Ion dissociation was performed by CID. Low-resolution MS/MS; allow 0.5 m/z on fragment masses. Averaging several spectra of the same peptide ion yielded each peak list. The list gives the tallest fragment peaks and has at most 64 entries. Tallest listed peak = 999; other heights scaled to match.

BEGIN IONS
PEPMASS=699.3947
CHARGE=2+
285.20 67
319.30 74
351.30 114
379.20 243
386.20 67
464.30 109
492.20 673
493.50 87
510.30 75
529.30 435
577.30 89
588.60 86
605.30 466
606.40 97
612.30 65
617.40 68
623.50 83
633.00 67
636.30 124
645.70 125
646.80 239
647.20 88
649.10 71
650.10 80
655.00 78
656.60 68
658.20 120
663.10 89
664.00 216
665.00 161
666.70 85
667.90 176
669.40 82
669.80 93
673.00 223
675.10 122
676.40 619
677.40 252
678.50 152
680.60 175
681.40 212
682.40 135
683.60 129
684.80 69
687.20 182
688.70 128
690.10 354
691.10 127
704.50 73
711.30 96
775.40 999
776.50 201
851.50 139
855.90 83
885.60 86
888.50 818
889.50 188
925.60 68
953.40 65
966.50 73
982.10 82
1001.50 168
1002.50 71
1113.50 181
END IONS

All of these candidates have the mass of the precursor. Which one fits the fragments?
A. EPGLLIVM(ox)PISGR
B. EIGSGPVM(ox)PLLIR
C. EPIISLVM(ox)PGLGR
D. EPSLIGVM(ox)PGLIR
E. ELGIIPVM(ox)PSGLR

EPGLLIVM(ox)PISGR, choice A. b and y ions matched: 9 for A, 0 for B, 1 for C, 1 for D and 6 for E.

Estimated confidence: confident
Annotated peaks:
y3: 319.30
b4-18: 379.20
b5-18: 492.20
b5: 510.30
y5: 529.30
b6-18: 605.30
b6-18 iso1: 606.40
b6: 623.50
y6: 676.40
y6 iso1: 677.40
parent-18(2+): 690.10
b7-18: 704.50
y7: 775.40
y7 iso1: 776.50
b8-18: 851.50
y8: 888.50
y8 iso1: 889.50
b9: 966.50
y9: 1001.50
y9 iso1: 1002.50